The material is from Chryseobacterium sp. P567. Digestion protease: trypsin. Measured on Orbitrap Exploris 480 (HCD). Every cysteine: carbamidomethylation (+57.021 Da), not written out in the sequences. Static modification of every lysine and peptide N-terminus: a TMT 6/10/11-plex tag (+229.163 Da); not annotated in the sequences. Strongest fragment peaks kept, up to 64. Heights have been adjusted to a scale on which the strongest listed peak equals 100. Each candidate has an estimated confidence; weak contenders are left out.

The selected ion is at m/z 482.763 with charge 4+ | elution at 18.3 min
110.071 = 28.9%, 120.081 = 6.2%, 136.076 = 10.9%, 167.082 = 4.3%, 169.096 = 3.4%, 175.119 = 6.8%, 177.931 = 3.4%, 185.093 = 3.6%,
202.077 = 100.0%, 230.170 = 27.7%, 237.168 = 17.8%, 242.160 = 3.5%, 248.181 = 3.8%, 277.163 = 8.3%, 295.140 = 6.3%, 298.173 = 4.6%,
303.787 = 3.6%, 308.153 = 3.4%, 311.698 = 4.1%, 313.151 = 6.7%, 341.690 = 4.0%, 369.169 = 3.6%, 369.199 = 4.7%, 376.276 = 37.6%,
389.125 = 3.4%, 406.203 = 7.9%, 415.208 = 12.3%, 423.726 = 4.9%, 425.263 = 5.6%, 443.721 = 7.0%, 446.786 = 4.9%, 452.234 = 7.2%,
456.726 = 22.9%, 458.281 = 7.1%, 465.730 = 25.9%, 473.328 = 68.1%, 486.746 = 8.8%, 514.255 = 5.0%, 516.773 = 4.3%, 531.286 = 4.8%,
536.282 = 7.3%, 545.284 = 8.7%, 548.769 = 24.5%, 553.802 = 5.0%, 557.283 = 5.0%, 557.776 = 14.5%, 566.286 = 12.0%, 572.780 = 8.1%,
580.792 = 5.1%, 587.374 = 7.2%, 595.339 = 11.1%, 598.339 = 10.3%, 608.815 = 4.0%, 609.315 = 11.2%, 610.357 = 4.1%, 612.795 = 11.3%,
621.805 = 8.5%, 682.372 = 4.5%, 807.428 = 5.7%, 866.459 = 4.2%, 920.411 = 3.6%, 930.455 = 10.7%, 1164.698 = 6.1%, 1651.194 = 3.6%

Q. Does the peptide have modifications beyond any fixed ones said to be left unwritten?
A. Affirmative: oxidation on M5.

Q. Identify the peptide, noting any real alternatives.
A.
#1 IDHSM(ox)TPSQVNPK | high, 99%

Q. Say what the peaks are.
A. 376.276 -> y1; 473.328 -> y2; 237.168 -> y2++; 587.374 -> y3; 458.281 -> b2; 595.339 -> b3; 298.173 -> b3++; 682.372 -> b4; 341.690 -> b4++; 415.208 -> b5++; 930.455 -> b6; 465.730 -> b6++; 514.255 -> b7++; 557.776 -> b8++; 621.805 -> b9++; 406.203 -> b5-H2O++; 866.459 -> b6-CH4SO; 456.726 -> b6-H2O++; 548.769 -> b8-H2O++; 612.795 -> b9-H2O++; 167.082 -> internal-PS-H2O; 185.093 -> internal-PS; 295.140 -> internal-PSQ-H2O; 313.151 -> internal-PSQ; 110.071 -> Imm-H; 230.170 -> intact tag

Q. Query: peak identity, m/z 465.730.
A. You are looking at b6++ at m/z 465.730, which corresponds to the first 6 residues (IDHSMT), charge 2+.